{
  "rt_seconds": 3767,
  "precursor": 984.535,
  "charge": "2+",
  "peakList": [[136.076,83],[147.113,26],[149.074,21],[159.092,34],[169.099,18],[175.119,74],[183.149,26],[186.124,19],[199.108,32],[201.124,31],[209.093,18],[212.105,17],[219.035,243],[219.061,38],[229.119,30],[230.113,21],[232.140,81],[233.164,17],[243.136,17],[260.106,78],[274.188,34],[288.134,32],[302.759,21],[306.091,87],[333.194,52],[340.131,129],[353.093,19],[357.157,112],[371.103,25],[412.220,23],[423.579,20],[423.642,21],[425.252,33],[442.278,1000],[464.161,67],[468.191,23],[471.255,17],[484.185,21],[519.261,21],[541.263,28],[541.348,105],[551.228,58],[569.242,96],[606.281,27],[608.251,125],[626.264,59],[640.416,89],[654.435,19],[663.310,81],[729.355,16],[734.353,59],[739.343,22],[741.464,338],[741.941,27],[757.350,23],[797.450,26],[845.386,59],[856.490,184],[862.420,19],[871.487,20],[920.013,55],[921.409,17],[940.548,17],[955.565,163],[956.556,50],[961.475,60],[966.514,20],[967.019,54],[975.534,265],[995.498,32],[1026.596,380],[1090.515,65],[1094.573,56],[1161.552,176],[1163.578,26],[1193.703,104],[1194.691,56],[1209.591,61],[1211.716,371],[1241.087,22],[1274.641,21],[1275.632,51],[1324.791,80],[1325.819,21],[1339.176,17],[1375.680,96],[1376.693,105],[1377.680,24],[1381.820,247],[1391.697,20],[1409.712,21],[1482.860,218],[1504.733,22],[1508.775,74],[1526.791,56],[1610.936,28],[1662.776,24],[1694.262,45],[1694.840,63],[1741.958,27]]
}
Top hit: EPMQTGIK(cam)AVDSLVPIGR
Estimated confidence: 0.90
PTMs: carbamidomethylation on K8; Formula: C85H146N24O27S; Calculated mass: 1967.0510 Da; Matched intensity: 65%; Bond coverage: 16 of 17; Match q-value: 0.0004; From protein: ATP synthase subunit alpha, mitochondrial (blw, P35381); Position in protein: 186-203; Measured neutral mass: 1967.055 Da; Order taken from the database: P15-I16
Matched peaks: 175.119 y1, 199.108 a2, 201.124 internal SL, 209.093 b2-H2O, 212.105 internal QT-H2O, 230.113 internal QT, 232.140 y2, 260.106 internal MQ, 340.131 b3-H2O, 357.157 internal PMQ, 425.252 y4-NH3, 442.278 y4, 468.191 b4-H2O, 471.255 internal K(cam)AVD, 541.348 y5, 569.242 b5-H2O, 626.264 b6-H2O, 654.435 y6, 739.343 b7-H2O, 741.464 y7, 741.941 y14++, 757.350 b7, 797.450 y15-NH3++, 856.490 y8, 871.487 y16++, 920.013 y17++, 955.565 y9, 975.534 precursor-H2O++, 995.498 b9-H2O, 1026.596 y10, 1094.573 b10-H2O, 1193.703 y11-H2O, 1194.691 y11-NH3, 1209.591 b11-H2O, 1211.716 y11, 1324.791 y12, 1381.820 y13, 1409.712 b13-H2O, 1482.860 y14, 1508.775 b14-H2O, 1526.791 b14, 1610.936 y15, 1741.958 y16

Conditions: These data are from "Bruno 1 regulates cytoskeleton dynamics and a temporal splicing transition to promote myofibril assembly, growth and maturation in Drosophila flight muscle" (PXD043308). The sample analysed here came from Drosophila melanogaster. The sample: material: flight muscle. The protease used was trypsin. The peptide ions were fragmented by HCD; the mass spectrometer was Q Exactive HF.